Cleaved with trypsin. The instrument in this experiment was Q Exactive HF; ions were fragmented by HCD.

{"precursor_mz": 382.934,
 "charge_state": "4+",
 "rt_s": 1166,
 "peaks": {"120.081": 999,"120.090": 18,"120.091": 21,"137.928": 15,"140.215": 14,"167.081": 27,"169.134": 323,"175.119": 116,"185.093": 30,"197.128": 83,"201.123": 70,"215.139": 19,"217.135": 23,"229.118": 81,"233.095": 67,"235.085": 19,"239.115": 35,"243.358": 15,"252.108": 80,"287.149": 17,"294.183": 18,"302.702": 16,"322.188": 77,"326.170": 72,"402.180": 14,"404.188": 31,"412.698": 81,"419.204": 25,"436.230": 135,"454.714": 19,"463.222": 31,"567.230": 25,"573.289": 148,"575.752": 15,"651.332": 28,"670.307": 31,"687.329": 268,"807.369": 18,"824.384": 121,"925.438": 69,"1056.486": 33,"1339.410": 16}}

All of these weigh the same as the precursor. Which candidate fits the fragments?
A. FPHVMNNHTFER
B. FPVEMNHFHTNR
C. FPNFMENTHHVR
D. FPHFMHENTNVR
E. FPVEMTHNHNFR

E, namely FPVEMTHNHNFR. Ion matches (b and y): 1 for A, 4 for B, 1 for C, 1 for D and 11 for E.

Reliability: 99%
Interpreted peaks: y1 at 175.119 | y2 at 322.188 | y3 at 436.230 | y4 at 573.289 | y4^2 at 287.149 | y5 at 687.329 | y6 at 824.384 | y6^2 at 412.698 | y7 at 925.438 | y7^2 at 463.222 | y8 at 1056.486 | y3-NH3 at 419.204 | y5-NH3 at 670.307 | y6-NH3 at 807.369 | y6-NH3^2 at 404.188 | y7-NH3^2 at 454.714 | a2 at 217.135 | int. PV-CO at 169.134 | int. PV at 197.128 | int. VE-CO at 201.123 | int. VE at 229.118 | int. MT at 233.095 | int. TH at 239.115 | int. HN at 252.108 | int. PVE at 326.170 | immonium F at 120.081